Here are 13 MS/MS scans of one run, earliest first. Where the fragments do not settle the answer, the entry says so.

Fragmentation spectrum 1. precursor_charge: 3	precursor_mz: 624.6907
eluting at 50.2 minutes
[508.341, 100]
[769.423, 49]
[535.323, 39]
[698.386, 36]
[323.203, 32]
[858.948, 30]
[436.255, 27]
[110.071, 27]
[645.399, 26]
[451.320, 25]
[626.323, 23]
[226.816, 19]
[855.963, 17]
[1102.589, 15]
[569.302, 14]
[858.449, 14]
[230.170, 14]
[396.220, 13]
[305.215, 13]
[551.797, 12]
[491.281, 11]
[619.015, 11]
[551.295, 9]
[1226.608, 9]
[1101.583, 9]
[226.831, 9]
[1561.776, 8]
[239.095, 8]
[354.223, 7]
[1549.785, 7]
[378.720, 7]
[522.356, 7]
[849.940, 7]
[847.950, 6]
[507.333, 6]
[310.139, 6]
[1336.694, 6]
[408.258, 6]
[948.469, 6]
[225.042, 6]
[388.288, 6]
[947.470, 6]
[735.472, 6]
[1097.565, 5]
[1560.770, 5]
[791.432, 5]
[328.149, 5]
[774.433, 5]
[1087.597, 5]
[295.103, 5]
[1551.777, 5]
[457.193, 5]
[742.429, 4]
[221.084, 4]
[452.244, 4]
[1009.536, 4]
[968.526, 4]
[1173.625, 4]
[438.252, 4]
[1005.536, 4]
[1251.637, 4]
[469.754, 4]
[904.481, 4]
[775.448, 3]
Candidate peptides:
1. (+304.21)-RQSDFAQNLGK(+304.21) [99%]
Formula: C69[13C]14H136N20[15N]4O24
Species: Bdellovibrio bacteriovorus
Stretches of unproven order: R1-D4
Annotation: 508.34 [y2], 451.32 [y1], 626.32 [b8²⁺], 569.30 [b7²⁺], 396.22 [b4²⁺], 305.22 [cleaved tag], 619.02 [precursor-NH3³⁺], 735.47 [y4], 791.43 [b4], 1009.54 [b6], 1251.64 [b8], 469.75 [b5²⁺]

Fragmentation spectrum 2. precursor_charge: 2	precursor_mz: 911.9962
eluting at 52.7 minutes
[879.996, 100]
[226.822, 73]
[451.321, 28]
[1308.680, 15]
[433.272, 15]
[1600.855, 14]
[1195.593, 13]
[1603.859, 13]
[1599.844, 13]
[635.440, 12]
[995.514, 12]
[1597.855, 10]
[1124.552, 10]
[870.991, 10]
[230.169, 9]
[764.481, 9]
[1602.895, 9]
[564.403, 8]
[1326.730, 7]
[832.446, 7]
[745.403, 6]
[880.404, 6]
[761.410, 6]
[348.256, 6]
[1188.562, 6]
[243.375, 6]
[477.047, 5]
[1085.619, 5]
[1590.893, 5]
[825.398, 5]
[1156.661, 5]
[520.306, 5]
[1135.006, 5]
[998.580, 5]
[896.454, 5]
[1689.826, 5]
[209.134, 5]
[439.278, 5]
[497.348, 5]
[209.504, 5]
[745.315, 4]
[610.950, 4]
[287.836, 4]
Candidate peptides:
1. (+304.21)-QSM(+15.99)ASAYEAIK(+304.21) [99%]
Formula: C67[13C]14H133N15[15N]4O25S
Species: Bdellovibrio bacteriovorus
Stretches of unproven order: none
Annotation: 880.00 [precursor-CH4SO²⁺], 451.32 [y1], 1308.68 [b10-CH4SO], 433.27 [b1], 1195.59 [b9-CH4SO], 635.44 [y3], 995.51 [b7-CH4SO], 1124.55 [b8-CH4SO], 764.48 [y4], 564.40 [y2], 1326.73 [y10-CH4SO], 832.45 [b6-CH4SO], 761.41 [b5-CH4SO], 1188.56 [b8], 1085.62 [y7], 825.40 [b5], 1156.66 [y8], 520.31 [b2], 998.58 [y6], 896.45 [b6]

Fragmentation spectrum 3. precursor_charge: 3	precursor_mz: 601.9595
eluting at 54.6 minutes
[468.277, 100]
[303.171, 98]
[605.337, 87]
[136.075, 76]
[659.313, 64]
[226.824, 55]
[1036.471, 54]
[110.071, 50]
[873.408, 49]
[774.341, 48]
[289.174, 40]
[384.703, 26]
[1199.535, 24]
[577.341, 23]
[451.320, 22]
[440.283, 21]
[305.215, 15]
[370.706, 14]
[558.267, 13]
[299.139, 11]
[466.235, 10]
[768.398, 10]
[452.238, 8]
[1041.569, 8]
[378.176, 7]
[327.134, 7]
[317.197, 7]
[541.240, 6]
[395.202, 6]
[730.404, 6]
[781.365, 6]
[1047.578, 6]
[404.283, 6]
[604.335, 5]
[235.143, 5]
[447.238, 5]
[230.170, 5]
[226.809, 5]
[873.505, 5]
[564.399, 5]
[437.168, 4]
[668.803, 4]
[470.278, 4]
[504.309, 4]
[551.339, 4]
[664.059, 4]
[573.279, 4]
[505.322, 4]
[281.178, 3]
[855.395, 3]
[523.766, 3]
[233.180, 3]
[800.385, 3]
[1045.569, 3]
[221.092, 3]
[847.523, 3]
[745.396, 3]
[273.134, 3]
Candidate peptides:
1. (+304.21)-YHYYVDTYGYR [99%]
Formula: C80[13C]7H115N17[15N]2O23
Species: Bdellovibrio bacteriovorus
Stretches of unproven order: G9-R11
Annotation: 468.28 [b1], 303.17 [b2²⁺], 605.34 [b2], 136.08 [Y immonium], 659.31 [y5], 1036.47 [y8], 110.07 [H immonium], 873.41 [y7], 774.34 [y6], 384.70 [b3²⁺], 1199.54 [y9], 577.34 [a2], 440.28 [a1], 305.22 [cleaved tag], 558.27 [y4], 299.14 [int. YY-CO], 466.24 [b4²⁺], 768.40 [b3], 378.18 [y3-NH3], 327.13 [int. YY], 541.24 [y4-NH3], 395.20 [y3], 437.17 [int. DTYG], 668.80 [y10²⁺], 573.28 [b6²⁺], 855.40 [y7-H2O], 221.09 [int. YG]

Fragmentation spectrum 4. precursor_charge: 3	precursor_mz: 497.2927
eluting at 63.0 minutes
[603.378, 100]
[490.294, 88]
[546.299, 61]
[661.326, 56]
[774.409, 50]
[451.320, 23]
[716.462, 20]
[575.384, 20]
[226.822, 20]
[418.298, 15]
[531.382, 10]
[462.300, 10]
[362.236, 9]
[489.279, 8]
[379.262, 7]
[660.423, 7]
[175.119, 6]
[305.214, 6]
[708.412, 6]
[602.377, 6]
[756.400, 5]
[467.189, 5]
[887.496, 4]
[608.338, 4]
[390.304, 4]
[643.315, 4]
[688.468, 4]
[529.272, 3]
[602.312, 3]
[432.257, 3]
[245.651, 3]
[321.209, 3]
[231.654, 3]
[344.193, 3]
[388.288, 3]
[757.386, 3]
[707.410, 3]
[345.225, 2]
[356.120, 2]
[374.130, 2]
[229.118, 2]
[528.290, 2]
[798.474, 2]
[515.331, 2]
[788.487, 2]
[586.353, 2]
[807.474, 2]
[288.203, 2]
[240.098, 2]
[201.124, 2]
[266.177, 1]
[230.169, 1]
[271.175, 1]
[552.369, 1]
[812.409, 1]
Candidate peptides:
1. (+304.21)-GQLILDGGSGIR [99%]
Formula: C58[13C]7H113N17[15N]2O20
Species: Bdellovibrio bacteriovorus
Stretches of unproven order: none
Annotation: 603.38 [b3], 490.29 [b2], 546.30 [y6], 661.33 [y7], 774.41 [y8], 716.46 [b4], 575.38 [a3], 462.30 [a2], 362.24 [b1], 489.28 [y5], 175.12 [y1], 305.21 [cleaved tag], 756.40 [y8-H2O], 887.50 [y9], 643.32 [y7-H2O], 688.47 [a4], 529.27 [y6-NH3], 432.26 [y4], 757.39 [y8-NH3], 345.23 [y3], 229.12 [int. LD], 528.29 [y6-H2O], 586.35 [b3-NH3], 288.20 [y2], 201.12 [int. LD-CO], 271.18 [y2-NH3]

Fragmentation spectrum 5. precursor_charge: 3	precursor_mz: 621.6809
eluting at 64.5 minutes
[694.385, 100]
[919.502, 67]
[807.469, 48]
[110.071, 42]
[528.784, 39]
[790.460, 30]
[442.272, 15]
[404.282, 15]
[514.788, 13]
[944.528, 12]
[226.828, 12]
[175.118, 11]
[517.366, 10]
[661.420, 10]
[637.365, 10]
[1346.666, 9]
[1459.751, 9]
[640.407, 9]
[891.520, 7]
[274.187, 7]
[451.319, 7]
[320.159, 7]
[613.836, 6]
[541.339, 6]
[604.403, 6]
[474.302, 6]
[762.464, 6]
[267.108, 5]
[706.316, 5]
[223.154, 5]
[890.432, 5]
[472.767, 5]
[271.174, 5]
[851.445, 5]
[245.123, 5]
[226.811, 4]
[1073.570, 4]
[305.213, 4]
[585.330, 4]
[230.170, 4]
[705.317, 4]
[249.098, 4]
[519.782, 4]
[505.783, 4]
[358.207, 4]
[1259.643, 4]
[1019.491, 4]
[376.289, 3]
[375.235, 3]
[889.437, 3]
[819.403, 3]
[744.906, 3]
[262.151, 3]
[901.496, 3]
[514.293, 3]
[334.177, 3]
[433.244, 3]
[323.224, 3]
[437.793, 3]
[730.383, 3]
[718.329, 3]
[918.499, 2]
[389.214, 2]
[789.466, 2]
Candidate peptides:
1. (+304.21)-VLSGEEHIGYVISR [99%]
Formula: C77[13C]7H136N20[15N]2O25
Species: Bdellovibrio bacteriovorus
Stretches of unproven order: none
Annotation: 694.39 [y6], 919.50 [b6], 807.47 [y7], 110.07 [H immonium], 528.78 [b7²⁺], 790.46 [b5], 404.28 [b1], 944.53 [y8], 175.12 [y1], 517.37 [b2], 661.42 [b4], 637.37 [y5], 1346.67 [y12], 1459.75 [y13], 320.16 [int. GYV], 613.84 [b9²⁺], 604.40 [b3], 474.30 [y4], 762.46 [a5], 267.11 [int. EH], 472.77 [y8²⁺], 245.12 [y2-NH3], 1073.57 [y9], 305.21 [cleaved tag], 585.33 [b8²⁺], 249.10 [int. EH-H2O], 519.78 [b7-H2O²⁺], 358.21 [y3-NH3], 1259.64 [y11], 376.29 [a1], 375.24 [y3], 744.91 [b11²⁺], 262.15 [y2], 901.50 [b6-H2O], 334.18 [int. IGY], 433.24 [int. IGYV], 730.38 [y13²⁺], 789.47 [y7-H2O]

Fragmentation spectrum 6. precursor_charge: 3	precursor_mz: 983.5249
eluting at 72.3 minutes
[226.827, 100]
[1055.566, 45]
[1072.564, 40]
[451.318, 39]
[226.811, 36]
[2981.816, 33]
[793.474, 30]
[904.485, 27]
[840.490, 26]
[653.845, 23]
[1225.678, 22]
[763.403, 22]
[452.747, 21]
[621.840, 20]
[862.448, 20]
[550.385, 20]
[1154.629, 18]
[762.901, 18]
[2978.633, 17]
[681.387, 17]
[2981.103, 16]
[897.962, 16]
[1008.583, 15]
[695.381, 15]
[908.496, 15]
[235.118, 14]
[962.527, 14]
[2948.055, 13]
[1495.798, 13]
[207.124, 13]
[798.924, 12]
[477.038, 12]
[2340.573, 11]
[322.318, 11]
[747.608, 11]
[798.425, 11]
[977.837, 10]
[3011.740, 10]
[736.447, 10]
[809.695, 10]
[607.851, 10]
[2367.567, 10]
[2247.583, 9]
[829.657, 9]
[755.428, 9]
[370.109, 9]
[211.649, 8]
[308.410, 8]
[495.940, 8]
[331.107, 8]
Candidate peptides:
1. (+304.21)-PM(+15.99)INQPAPHFAAQAVFDGGEVK(+304.21) [99%]
Formula: C121[13C]14H208N30[15N]4O37S
Species: Bdellovibrio bacteriovorus
Stretches of unproven order: P1-Q5, P6-A7, P8-H9, G19-E20
Annotation: 1055.57 [y7], 1072.56 [b7], 451.32 [y1], 793.47 [y5], 904.49 [b5], 840.49 [b5-CH4SO], 653.85 [b9²⁺], 1225.68 [y9], 763.40 [b11²⁺ iso1], 862.45 [b13²⁺], 550.39 [y2], 1154.63 [y8], 762.90 [b11²⁺], 897.96 [b14²⁺], 908.50 [y6], 235.12 [int. PH], 1495.80 [y12], 207.12 [int. PH-CO], 798.92 [b12²⁺ iso1], 798.43 [b12²⁺], 977.84 [precursor-NH3³⁺], 736.45 [y4]

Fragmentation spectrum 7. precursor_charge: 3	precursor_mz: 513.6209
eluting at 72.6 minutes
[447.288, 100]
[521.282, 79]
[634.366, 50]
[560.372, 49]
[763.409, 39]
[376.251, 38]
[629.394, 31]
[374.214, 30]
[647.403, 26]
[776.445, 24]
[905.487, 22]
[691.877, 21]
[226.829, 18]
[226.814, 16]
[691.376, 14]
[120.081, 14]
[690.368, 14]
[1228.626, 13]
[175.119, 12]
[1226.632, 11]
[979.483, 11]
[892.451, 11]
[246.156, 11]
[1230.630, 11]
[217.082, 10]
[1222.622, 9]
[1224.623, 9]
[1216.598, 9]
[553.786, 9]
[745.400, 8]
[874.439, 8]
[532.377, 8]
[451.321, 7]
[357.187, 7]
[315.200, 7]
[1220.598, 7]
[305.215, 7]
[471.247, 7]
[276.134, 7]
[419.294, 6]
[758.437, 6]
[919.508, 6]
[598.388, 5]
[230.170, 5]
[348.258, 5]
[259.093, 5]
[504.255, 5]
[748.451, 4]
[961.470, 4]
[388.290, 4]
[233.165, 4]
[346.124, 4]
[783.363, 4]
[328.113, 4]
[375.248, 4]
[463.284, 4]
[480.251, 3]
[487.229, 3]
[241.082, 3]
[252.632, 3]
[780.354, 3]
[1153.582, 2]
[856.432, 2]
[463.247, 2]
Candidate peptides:
1. (+304.21)-AALSEELFQAR [99%]
Formula: C62[13C]7H112N16[15N]2O21
Species: Bdellovibrio bacteriovorus
Stretches of unproven order: none
Annotation: 447.29 [b2], 521.28 [y4], 634.37 [y5], 560.37 [b3], 763.41 [y6], 376.25 [b1], 629.39 [b4-H2O], 374.21 [y3], 647.40 [b4], 776.45 [b5], 905.49 [b6], 120.08 [F immonium], 175.12 [y1], 979.48 [y8], 892.45 [y7], 246.16 [y2], 217.08 [int. SE], 745.40 [y6-H2O], 874.44 [y7-H2O], 532.38 [a3], 357.19 [y3-NH3], 305.22 [cleaved tag], 276.13 [int. FQ], 419.29 [a2], 758.44 [b5-H2O], 348.26 [a1], 259.09 [int. EE], 504.26 [y4-NH3], 748.45 [a5], 961.47 [y8-H2O], 346.12 [int. SEE], 328.11 [int. SEE-H2O], 241.08 [int. EE-H2O], 252.63 [y4-NH3²⁺]

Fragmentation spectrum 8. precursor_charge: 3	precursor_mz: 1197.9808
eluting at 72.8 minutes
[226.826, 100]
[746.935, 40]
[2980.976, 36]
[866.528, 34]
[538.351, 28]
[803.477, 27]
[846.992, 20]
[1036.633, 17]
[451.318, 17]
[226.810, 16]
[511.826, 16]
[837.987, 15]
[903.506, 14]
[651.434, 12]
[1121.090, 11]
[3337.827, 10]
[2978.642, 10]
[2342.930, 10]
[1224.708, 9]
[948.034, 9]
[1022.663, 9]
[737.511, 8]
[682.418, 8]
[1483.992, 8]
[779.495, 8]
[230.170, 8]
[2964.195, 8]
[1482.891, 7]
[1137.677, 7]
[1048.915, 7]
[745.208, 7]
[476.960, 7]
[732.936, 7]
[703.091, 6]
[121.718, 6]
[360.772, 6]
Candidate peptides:
1. (+304.21)-K(+304.21)VADLNNEISMASEEQSTGISQISK(+304.21) [99%]
Formula: C134[13C]21H262N34[15N]6O53S
Species: Bdellovibrio bacteriovorus
Stretches of unproven order: V2-D4, L5-N7, M11-A12, S13-Q16, G19-I20
Annotation: 746.94 [b8²⁺], 866.53 [y5], 538.35 [y2], 803.48 [b9²⁺], 846.99 [b10²⁺], 1036.63 [y7], 451.32 [y1], 511.83 [b4²⁺], 837.99 [b10-H2O²⁺], 903.51 [b11-H2O²⁺], 651.43 [y3], 1224.71 [y9], 948.03 [b12²⁺], 1022.66 [b4], 737.51 [b1], 682.42 [b7²⁺], 779.50 [y4], 1137.68 [y8]

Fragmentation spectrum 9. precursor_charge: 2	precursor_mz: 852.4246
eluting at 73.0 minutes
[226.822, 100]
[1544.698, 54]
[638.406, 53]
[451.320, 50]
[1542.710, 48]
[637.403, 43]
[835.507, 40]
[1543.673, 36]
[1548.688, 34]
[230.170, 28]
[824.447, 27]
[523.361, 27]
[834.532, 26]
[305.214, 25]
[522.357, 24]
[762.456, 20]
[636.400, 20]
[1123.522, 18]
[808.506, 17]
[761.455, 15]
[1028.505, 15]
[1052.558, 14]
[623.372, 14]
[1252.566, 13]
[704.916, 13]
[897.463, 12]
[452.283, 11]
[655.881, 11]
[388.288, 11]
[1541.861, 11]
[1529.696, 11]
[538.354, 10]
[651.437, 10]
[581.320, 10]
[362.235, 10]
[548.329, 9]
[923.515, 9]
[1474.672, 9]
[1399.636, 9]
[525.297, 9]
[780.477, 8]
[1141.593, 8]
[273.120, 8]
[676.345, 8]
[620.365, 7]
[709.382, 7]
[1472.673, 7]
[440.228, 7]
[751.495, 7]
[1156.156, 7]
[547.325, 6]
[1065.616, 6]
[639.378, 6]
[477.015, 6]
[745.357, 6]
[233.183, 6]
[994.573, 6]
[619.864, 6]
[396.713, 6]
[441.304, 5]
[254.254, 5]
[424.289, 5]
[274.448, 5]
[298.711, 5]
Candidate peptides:
1. (+304.21)-FEQTSMLAAMDR [90%]
Formula: C66[13C]7H119N17[15N]2O23S2
Species: Bdellovibrio bacteriovorus
Stretches of unproven order: T4-S5, A8-R12
Annotation: 305.21 [cleaved tag], 1123.52 [y10], 1028.51 [b6], 1252.57 [y11], 897.46 [b5], 452.28 [b1], 581.32 [b2], 1141.59 [b7], 273.12 [y2-NH3], 676.35 [y6], 709.38 [b3], 424.29 [a1]
Likely co-fragmented peptide: (+304.21)-GYLADVELSK(+304.21) [z=2] - 451.32 [y1], 525.30 [b2], 538.35 [y2], 651.44 [y3], 780.48 [y4], 824.45 [b5], 923.52 [b6], 994.57 [y6], 1052.56 [b7], 1065.62 [y7]

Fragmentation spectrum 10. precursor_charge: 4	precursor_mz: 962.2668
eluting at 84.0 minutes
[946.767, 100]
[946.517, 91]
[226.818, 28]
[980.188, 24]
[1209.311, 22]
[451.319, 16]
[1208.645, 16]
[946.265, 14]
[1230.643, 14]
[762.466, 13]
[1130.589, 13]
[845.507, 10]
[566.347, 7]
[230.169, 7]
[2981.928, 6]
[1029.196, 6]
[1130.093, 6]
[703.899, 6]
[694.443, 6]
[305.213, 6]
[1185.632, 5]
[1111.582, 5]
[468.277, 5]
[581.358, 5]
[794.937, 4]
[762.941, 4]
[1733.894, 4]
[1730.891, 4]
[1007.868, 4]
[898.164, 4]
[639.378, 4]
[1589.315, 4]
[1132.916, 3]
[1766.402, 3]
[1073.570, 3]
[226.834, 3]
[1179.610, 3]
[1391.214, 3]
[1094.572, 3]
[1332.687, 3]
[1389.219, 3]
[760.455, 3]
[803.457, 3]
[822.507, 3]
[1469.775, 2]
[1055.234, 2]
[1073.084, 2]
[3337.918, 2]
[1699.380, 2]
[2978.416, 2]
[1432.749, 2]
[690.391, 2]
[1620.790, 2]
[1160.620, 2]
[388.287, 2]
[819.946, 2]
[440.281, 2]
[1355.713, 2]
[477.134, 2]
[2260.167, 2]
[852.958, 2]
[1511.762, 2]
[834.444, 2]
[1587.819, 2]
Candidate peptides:
1. (+304.21)-YLIQELGREPTPEEIADK(+304.21)MDM(+15.99)PVDK(+304.21) [50%]
2. (+304.21)-YLIQELGREPTPEEIADK(+304.21)M(+15.99)DMPVDK(+304.21) [40%]
Species: Bdellovibrio bacteriovorus
Annotation for the leading candidate: 451.32 [y1], 946.27 [precursor-CH4SO⁴⁺], 762.47 [y4], 1130.59 [b17²⁺ iso1], 845.51 [y5-CH4SO], 566.35 [y2], 1130.09 [b17²⁺], 703.90 [b9²⁺], 694.44 [b3], 305.21 [cleaved tag], 468.28 [b1], 581.36 [b2], 639.38 [b8²⁺], 822.51 [b4], 440.28 [a1]

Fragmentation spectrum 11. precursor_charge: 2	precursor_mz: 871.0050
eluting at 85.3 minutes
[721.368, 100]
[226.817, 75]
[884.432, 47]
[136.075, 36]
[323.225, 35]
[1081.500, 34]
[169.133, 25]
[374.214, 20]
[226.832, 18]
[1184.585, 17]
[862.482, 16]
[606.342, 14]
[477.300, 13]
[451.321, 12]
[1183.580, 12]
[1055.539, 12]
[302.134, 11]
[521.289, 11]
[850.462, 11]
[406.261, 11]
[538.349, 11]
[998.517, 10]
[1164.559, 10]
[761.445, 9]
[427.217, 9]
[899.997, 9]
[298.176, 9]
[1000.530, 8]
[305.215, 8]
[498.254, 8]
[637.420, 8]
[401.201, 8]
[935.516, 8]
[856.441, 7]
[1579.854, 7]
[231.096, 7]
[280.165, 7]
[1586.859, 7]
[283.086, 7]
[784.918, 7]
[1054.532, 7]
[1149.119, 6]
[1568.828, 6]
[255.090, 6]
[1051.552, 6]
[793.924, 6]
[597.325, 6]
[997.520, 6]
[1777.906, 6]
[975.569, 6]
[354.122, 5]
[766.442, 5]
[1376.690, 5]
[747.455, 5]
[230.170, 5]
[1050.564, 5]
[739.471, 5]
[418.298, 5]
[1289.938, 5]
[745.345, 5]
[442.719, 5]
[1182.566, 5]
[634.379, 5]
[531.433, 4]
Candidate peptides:
1. (+304.21)-TDIIDIWEK(+304.21) [90%]
Formula: C68[13C]14H131N13[15N]4O23
Species: Bdellovibrio bacteriovorus
Stretches of unproven order: W7-E8
Annotation: 862.48 [b5], 451.32 [y1], 521.29 [b2], 406.26 [b1], 305.22 [cleaved tag], 975.57 [b6], 766.44 [y3], 747.46 [b4], 634.38 [b3]

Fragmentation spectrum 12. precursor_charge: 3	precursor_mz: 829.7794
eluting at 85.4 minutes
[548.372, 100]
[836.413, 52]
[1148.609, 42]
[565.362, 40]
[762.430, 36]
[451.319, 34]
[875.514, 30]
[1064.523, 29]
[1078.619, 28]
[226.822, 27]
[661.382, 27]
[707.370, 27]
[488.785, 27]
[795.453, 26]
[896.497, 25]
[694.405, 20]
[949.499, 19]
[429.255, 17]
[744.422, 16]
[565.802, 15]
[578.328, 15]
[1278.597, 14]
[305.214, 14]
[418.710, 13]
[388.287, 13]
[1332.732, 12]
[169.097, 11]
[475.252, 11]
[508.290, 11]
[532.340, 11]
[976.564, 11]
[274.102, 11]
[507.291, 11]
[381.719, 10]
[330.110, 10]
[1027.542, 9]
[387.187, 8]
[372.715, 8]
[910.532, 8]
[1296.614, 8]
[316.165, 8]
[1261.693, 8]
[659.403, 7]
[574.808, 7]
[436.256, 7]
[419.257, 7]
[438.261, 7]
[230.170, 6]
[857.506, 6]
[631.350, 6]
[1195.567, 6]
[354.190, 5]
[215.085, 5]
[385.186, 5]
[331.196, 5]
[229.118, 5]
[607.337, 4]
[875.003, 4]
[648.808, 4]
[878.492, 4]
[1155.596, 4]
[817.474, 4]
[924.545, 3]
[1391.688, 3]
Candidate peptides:
1. (+304.21)-NIETLTGDLAQMTTENK(+304.21) [99%]
Formula: C93[13C]14H181N23[15N]4O37S
Species: Bdellovibrio bacteriovorus
Stretches of unproven order: G7-D8
Annotation: 1148.61 [b8], 565.36 [y2], 762.43 [b4], 451.32 [y1], 875.51 [b5], 661.38 [b3], 795.45 [y4], 896.50 [y5], 694.41 [y3], 744.42 [b4-H2O], 305.21 [cleaved tag], 1332.73 [b10], 532.34 [b2], 976.56 [b6], 274.10 [int. TGD], 1027.54 [y6], 387.19 [int. LTGD], 1261.69 [b9], 419.26 [b1], 857.51 [b5-H2O], 878.49 [y5-H2O], 1155.60 [y7]

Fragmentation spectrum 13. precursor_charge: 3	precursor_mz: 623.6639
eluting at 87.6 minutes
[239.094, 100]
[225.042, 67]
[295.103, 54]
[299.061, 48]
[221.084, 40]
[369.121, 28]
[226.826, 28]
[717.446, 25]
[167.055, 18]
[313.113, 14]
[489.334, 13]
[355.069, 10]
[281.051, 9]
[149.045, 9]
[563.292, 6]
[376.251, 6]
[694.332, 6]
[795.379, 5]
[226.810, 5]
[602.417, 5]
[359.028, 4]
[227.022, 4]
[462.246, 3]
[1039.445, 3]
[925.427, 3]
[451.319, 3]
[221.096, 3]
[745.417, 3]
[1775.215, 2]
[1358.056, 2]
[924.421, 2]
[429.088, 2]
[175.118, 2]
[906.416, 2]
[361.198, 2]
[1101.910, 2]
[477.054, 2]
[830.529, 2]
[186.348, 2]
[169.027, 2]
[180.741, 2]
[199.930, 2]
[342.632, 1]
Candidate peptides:
1. (+304.21)-ALLDIDETMTTWR [99%]
Formula: C76[13C]7H134N18[15N]2O26S
Species: Bdellovibrio bacteriovorus
Stretches of unproven order: none
Annotation: 717.45 [b4], 489.33 [b2], 563.29 [y4], 376.25 [b1], 694.33 [y5], 795.38 [y6], 602.42 [b3], 462.25 [y3], 1039.45 [y8], 924.42 [y7], 175.12 [y1], 906.42 [y7-H2O], 361.20 [y2], 830.53 [b5]

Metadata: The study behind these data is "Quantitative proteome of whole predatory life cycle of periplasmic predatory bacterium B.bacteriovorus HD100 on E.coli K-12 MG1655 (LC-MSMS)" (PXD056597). Species: Bdellovibrio bacteriovorus HD100. Sample details: strain: HD100 and K-12 MG1655; material: cell pellet; genotype: wild type; medium: Ca/HEPES buffer. The protease here was trypsin. The instrument was Orbitrap Fusion Lumos.